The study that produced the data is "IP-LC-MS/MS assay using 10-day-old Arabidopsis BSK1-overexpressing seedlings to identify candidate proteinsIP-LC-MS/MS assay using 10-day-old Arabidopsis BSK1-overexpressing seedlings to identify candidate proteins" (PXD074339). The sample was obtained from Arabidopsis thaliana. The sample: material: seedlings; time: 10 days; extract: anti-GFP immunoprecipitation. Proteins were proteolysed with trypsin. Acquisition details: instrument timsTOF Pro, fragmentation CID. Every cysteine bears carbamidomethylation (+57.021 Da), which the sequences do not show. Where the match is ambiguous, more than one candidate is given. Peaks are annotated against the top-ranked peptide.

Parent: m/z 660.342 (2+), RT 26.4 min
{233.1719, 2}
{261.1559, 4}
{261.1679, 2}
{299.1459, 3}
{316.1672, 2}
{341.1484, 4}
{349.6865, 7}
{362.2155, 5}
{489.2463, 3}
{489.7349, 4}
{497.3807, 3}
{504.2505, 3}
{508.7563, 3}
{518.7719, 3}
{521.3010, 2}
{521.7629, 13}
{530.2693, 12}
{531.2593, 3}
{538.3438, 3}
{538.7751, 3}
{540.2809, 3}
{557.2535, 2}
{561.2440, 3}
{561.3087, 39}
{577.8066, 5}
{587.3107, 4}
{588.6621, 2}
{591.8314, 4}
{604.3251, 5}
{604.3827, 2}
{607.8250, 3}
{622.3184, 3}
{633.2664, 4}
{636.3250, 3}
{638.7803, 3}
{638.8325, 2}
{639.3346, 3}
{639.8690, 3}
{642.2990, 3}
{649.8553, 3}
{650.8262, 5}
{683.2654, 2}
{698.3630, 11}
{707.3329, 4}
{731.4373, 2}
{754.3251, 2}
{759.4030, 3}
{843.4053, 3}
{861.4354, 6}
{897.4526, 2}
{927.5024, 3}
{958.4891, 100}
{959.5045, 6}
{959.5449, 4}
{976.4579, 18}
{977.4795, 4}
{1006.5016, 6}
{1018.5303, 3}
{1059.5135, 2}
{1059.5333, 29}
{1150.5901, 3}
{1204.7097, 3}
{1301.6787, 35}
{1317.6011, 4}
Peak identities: 561.31 -> y5 | 698.36 -> y6 | 349.69 -> y6 2+ | 861.44 -> y7 | 958.49 -> y8 | 1059.51 -> y9 | 530.27 -> y9 2+ | 261.16 -> b2 | 362.22 -> b3 | 622.32 -> b5 | 759.40 -> b6 | 843.41 -> y7-H2O | 521.76 -> y9-NH3 2+ | 577.81 -> y10-H2O 2+ | 604.33 -> b5-H2O
Candidate peptides:
1. FLTPYHPTTSR (prob. 0.99)
Modifications: none
Matched intensity: 49%
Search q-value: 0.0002
Measured neutral mass: 1318.669 Da
Stretches of unproven order: F1-L2, P7-R11